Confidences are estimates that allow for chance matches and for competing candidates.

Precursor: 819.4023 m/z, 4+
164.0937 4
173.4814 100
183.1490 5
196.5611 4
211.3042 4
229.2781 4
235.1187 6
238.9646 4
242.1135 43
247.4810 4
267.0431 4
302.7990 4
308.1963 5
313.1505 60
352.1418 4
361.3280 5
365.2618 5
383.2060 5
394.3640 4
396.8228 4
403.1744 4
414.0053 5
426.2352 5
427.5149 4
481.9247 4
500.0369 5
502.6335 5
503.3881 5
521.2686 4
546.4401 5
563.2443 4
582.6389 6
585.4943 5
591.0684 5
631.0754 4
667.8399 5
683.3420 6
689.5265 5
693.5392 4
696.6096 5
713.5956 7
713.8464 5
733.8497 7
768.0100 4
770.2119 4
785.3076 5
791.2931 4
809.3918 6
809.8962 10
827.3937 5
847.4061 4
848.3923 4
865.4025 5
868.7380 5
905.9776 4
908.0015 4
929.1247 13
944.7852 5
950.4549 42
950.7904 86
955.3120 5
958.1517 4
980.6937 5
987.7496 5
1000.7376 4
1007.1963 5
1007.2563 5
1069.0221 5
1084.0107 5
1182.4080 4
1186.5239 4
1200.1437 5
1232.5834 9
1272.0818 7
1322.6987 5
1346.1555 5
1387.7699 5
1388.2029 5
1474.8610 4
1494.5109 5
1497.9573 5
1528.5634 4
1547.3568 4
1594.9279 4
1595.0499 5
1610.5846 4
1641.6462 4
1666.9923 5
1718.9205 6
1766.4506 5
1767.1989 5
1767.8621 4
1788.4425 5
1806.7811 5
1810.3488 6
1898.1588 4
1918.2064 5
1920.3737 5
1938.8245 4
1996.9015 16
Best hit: (ac)-AQALPPLPYDYGSLEPHVDATTM(ox)NIHHTK
Confidence: 0.60
Lower-ranked matches: anything else, probability 0.40
Measured neutral mass: 3273.580 Da
Fragment ions:
- 950.79: y25^3 13C
- 313.15: b3
- 242.11: b2
- 950.45: y25^3
- 809.90: y14^2 13C
- 683.34: PPLPYD internal
- 809.39: y14^2
- 426.24: b4
- 1084.01: y19^2
- 308.20: LPP internal
- 865.40: y15-NH3^2

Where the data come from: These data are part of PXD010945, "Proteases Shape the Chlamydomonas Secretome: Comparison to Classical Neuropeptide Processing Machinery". Sample origin: Chlamydomonas reinhardtii. Experimental condition: material: soluble secretome of mating gametes; extract: SDS-PAGE gel slice, tryptic digest. The proteins underwent trypsin digestion. The peptide ions were fragmented by HCD; the mass spectrometer was Orbitrap Fusion.